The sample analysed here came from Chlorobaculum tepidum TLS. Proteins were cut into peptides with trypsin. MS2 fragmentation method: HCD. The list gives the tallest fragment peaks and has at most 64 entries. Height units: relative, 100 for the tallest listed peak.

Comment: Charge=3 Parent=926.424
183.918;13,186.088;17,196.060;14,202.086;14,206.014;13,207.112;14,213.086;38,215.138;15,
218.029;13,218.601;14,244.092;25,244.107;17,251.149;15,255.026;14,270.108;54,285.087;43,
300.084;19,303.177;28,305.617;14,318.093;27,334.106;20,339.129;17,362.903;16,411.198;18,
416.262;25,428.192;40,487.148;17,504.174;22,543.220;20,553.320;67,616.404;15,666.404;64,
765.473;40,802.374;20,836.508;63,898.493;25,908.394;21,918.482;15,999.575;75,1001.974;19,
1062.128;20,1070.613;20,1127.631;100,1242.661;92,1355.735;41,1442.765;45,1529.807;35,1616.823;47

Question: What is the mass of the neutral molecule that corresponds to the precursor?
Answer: 2776.250 Da, from (m/z − 1.00728) × 3.

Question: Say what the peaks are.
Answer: [(303.177, "y3"), (416.262, "y4"), (553.320, "y5"), (666.404, "y6"), (765.473, "y7"), (836.508, "y8"), (999.575, "y9"), (1070.613, "y10"), (1127.631, "y11"), (1242.661, "y12"), (1355.735, "y13"), (1442.765, "y14"), (1529.807, "y15"), (1616.823, "y16"), (504.174, "b4"), (213.086, "int PD"), (244.092, "int DGA"), (244.107, "int GW"), (251.149, "int IH"), (270.108, "int PDG"), (300.084, "int DSD-H2O"), (318.093, "int DSD"), (334.106, "int SDM"), (543.220, "int PDGWS")]

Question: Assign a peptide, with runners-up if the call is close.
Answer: WDSDMAPDGWSSSIDGAYAVIHLAGR
Assignment confidence: high, 99%